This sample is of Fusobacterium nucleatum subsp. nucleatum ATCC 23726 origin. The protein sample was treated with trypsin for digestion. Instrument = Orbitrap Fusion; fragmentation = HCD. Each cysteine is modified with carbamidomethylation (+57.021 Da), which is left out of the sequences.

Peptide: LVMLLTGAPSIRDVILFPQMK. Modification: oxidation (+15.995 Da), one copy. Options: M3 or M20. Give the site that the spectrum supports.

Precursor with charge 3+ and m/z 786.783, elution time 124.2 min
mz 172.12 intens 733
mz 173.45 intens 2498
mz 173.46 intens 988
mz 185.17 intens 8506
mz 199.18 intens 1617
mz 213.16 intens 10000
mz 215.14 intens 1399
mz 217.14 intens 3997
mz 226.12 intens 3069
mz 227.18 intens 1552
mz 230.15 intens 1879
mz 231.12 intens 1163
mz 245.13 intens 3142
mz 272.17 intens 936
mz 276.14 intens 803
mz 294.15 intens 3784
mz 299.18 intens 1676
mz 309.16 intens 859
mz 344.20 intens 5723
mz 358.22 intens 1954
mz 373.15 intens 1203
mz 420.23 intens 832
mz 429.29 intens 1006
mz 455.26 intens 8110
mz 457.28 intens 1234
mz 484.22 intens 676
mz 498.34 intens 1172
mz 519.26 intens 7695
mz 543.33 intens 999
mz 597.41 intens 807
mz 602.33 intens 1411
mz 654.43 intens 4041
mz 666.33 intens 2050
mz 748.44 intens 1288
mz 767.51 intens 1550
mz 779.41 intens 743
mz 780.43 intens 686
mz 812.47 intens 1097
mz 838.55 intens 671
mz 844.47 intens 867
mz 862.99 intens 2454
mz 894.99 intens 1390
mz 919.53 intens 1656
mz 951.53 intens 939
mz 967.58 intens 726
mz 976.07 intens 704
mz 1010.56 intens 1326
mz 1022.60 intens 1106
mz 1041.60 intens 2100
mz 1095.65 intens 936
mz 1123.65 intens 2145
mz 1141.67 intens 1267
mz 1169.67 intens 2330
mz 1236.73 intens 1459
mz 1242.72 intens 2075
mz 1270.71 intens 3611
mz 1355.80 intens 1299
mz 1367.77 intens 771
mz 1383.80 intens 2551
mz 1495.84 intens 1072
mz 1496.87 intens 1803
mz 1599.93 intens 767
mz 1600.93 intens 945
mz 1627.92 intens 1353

The modification lies on M20, hence LVMLLTGAPSIRDVILFPQM(ox)K. M20 fits y2 at 294.15, b3 at 344.20 and y4 at 519.26; the alternative, M3, fails to.

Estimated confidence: 0.99
Fragment annotation: 213.16 b2 | 185.17 a2 | 455.26 y4-CH4SO | 519.26 y4 | 344.20 b3 | 294.15 y2 | 226.12 internal GAP | 862.99 y16-CH4SO++ | 666.33 y5 | 358.22 internal MLL | 230.15 y2-CH4SO | 919.53 y17-CH4SO++ | 602.33 y5-CH4SO | 894.99 y16++ | 748.44 y13-CH4SO++ | 457.28 b4 | 373.15 internal PQM(ox) | 812.47 y15-CH4SO++ | 429.29 a4 | 951.53 y17++ | 844.47 y15++ | 276.14 y2-H2O | 1367.77 b13 | 779.41 y6 | 780.43 y13++